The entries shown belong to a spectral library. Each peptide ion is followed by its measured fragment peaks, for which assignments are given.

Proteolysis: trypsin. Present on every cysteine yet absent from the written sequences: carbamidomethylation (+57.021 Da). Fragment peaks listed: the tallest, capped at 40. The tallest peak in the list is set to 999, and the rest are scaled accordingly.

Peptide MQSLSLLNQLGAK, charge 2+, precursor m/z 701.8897
'101.071' '80' <immonium Q>
'104.053' '999' <immonium M>
'129.102' '67' <y1-H2O>
'143.118' '31'
'147.113' '97' <y1>
'149.074' '455'
'173.129' '62'
'201.123' '75' <y2-NH3>
'216.097' '58' <QS internal>
'217.134' '64'
'232.111' '26' <a2>
'243.079' '185' <b2-NH3>
'243.109' '65' <NQ internal>
'260.106' '500' <b2>
'267.117' '26'
'270.143' '32'
'275.172' '110' <y3>
'301.188' '27'
'312.099' '72'
'329.128' '200' <b3-H2O>
'347.138' '168' <b3>
'356.193' '29' <LNQ internal>
'383.228' '31'
'388.256' '145' <y4>
'414.215' '26'
'442.212' '26' <b4-H2O>
'499.288' '31' <y5-NH3>
'516.312' '60' <y5>
'613.327' '27' <y6-NH3>
'630.354' '214' <y6>
'743.442' '204' <y7>
'760.380' '85'
'856.529' '111' <y8>
'943.552' '228' <y9>
'944.567' '121'
'945.554' '31'
'1056.650' '104' <y10>
'1125.644' '29' <y11-H2O>
'1126.639' '34' <y11-NH3>
'1143.672' '330' <y11>
ID confidence: 0.99

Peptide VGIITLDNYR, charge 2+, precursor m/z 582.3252
'84.045' '27'
'84.081' '28'
'86.096' '999' <immonium L/I>
'87.055' '23' <immonium N>
'92.432' '11'
'110.072' '65'
'120.081' '120'
'129.102' '39' <a2>
'130.086' '29'
'136.076' '47' <immonium Y>
'143.118' '22'
'147.113' '43'
'157.097' '37' <b2>
'173.091' '11'
'175.119' '24' <y1>
'187.144' '34' <IT-CO internal>
'199.180' '50' <II-CO internal>
'207.113' '101'
'215.139' '24' <IT internal>
'225.159' '28'
'227.174' '10' <II internal>
'242.186' '12' <a3>
'260.196' '10'
'270.153' '11'
'270.181' '135' <b3>
'355.269' '10'
'452.225' '88' <y3>
'453.222' '11'
'567.251' '57' <y4>
'680.335' '97' <y5>
'781.384' '271' <y6>
'894.467' '130' <y7>
'1064.567' '40' <y9>
ID confidence: 0.99

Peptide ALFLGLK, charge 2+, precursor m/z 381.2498
'84.081' '40' <immonium K-NH3>
'86.096' '999' <immonium L/I>
'92.431' '16'
'120.081' '267' <immonium F>
'129.102' '91' <y1-H2O>
'130.087' '70' <y1-NH3>
'143.118' '16'
'147.113' '171' <y1>
'157.134' '925' <a2>
'185.129' '192' <b2>
'233.165' '144' <LF-CO internal>
'260.197' '58' <y2>
'261.160' '104' <LF internal>
'317.218' '253' <y3>
'318.181' '219' <FLG internal>
'403.270' '54'
'430.303' '163' <y4>
'577.370' '355' <y5>
'690.459' '13' <y6>
ID confidence: 0.99

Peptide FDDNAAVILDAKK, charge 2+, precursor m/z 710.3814
'110.071' '49'
'120.081' '999' <immonium F>
'127.050' '59'
'129.102' '437' <y1-H2O>
'130.086' '46' <y1-NH3>
'131.129' '54'
'147.113' '89' <y1>
'217.097' '165'
'230.077' '624' <DN internal>
'235.108' '67' <a2>
'263.101' '157' <b2>
'275.206' '83' <y2>
'283.139' '202'
'301.152' '39'
'346.246' '90' <y3>
'369.175' '43'
'378.129' '74' <b3>
'404.250' '60'
'461.270' '59' <y4>
'563.207' '53' <b5>
'574.355' '171' <y5>
'605.328' '94'
'687.438' '186' <y6>
'704.389' '89'
'786.512' '167' <y7>
'857.541' '233' <y8>
'1019.178' '63'
'1042.621' '65' <y10>
'1090.580' '89'
'1091.563' '87'
'1444.185' '51'
ID confidence: 0.90